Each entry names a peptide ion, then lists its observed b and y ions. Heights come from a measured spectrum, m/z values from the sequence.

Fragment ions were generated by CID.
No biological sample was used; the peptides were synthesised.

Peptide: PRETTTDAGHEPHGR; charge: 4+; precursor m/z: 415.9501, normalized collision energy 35
175.12	35	y1
185.10	53	y3^2
192.11	11	b3^2
199.10	18	y5^3
232.14	41	y2
233.63	410	y4^2
242.63	20	b4^2
254.16	32	b2
263.80	10	y7^3
287.48	184	y8^3
293.15	80	b5^2
325.82	342	y9^3
343.68	58	b6^2
356.17	24	b10^3
359.50	518	y10^3
366.68	89	y6^2
369.20	100	y3
383.20	78	b3
393.18	108	y11^3
395.19	428	y7^2
399.18	230	b11^3
401.19	664	b7^2
426.87	36	y12^3
430.71	462	y8^2
436.71	69	b8^2
466.25	208	y4
477.22	59	b13^3
484.25	138	b4
488.22	999	y9^2
496.23	46	b14^3
521.91	41	y14^3
533.75	41	b10^2
538.75	423	y10^2
585.30	191	b5
589.27	64	y11^2
595.29	38	y5
598.27	297	b11^2
639.79	5	y12^2
646.80	3	b12^2
686.35	52	b6
704.32	5	y13^2
715.33	2	b13^2
732.35	1	y6
743.84	5	b14^2
789.38	2	y7
801.37	46	b7
872.41	1	b8

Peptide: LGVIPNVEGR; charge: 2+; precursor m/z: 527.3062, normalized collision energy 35
171.11	15	b2
175.12	2	y1
232.14	19	y2
270.18	369	b3
287.65	1	y5^2
336.18	69	y6^2
361.18	25	y3
383.27	328	b4
392.72	107	y7^2
442.25	24	y8^2
460.25	9	y4
470.76	10	y9^2
480.32	11	b5
574.29	19	y5
594.36	4	b6
671.35	999	y6
693.43	15	b7
784.43	152	y7
822.47	19	b8
879.49	2	b9
883.50	19	y8
940.52	16	y9

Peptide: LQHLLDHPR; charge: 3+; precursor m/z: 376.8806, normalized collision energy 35
175.12	10	y1
190.11	1	b3^2
205.12	56	y3^2
242.15	135	b2
262.63	38	y4^2
272.17	113	y2
303.19	9	b5^2
319.17	21	y5^2
360.71	29	b6^2
375.72	1	y6^2
379.21	1	b3
409.23	92	y3
429.24	67	b7^2
444.25	999	y7^2
477.76	10	b8^2
492.29	30	b4
508.28	80	y8^2
524.26	58	y4
605.38	21	b5
637.34	58	y5
720.40	20	b6
750.43	15	y6
857.46	1	b7

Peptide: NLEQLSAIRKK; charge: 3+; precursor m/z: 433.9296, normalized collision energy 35
138.11	15	y2^2
147.11	8	y1
216.16	1	y3^2
228.13	95	b2
272.70	1	y4^2
308.22	4	y5^2
351.73	31	y6^2
357.18	19	b3
408.28	66	y7^2
472.31	122	y8^2
485.24	7	b4
513.29	18	b9^2
536.83	999	y9^2
544.39	3	y4
577.34	35	b10^2
593.37	60	y10^2
598.32	258	b5
615.43	1	y5
685.35	4	b6
702.46	1	y6
815.55	7	y7
869.47	1	b8
943.60	1	y8

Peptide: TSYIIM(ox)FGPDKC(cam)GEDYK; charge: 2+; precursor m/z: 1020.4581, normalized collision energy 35
310.18	365	y2
352.15	95	b3
425.20	87	y3
465.23	161	b4
554.25	22	y4
578.32	108	b5
611.27	129	y5
635.31	4	b11^2
658.28	44	y11^2
715.33	6	b12^2
725.35	45	b6
731.80	103	y12^2
771.30	248	y6
788.34	126	y13^2
808.36	94	b14^2
844.89	119	y14^2
865.87	170	b15^2
872.42	149	b7
899.39	625	y7
926.42	284	y15^2
929.44	105	b8
947.41	37	b16^2
969.93	46	y16^2
1026.50	2	b9
1111.47	431	y9
1141.52	120	b10
1168.49	962	y10
1269.62	75	b11
1315.56	726	y11
1429.65	99	b12
1462.60	401	y12
1486.67	21	b13
1575.68	199	y13
1615.71	131	b14
1688.77	13	y14
1730.74	999	b15
1851.83	5	y15
1893.80	60	b16

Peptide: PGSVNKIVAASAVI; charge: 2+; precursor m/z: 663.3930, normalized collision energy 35
231.17	36	y2
242.11	13	b3
302.21	11	y3
341.18	30	b4
389.24	123	y4
398.24	9	b8^2
433.76	12	b9^2
436.28	4	y9^2
455.22	58	b5
460.28	39	y5
469.28	37	b10^2
493.31	5	y10^2
531.31	59	y6
542.84	10	y11^2
548.31	919	b12^2
583.32	93	b6
586.36	2	y12^2
597.85	999	b13^2
614.87	7	y13^2
630.38	33	y7
696.40	90	b7
743.47	7	y8
795.47	217	b8
866.51	117	b9
871.56	14	y9
937.55	249	b10
985.60	15	y10
1024.58	107	b11
1084.67	3	y11
1095.62	128	b12
1171.70	3	y12
1194.68	14	b13
1228.73	1	y13

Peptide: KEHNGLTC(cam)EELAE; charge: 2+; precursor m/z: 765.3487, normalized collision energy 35
219.10	4	y2
258.14	8	b2
332.18	10	y3
340.18	1	b6^2
395.20	19	b3
461.22	8	y4
470.72	6	b8^2
509.25	16	b4
535.24	17	b9^2
566.27	8	b5
590.27	22	y5
599.76	160	b10^2
656.30	418	b11^2
679.35	89	b6
691.82	999	b12^2
701.30	21	y12^2
750.30	21	y6
780.40	34	b7
851.35	34	y7
940.43	23	b8
964.43	7	y8
1021.45	12	y9
1069.47	45	b9
1135.49	24	y10
1198.52	68	b10
1272.55	30	y11
1311.60	31	b11
1382.64	9	b12
1401.60	7	y12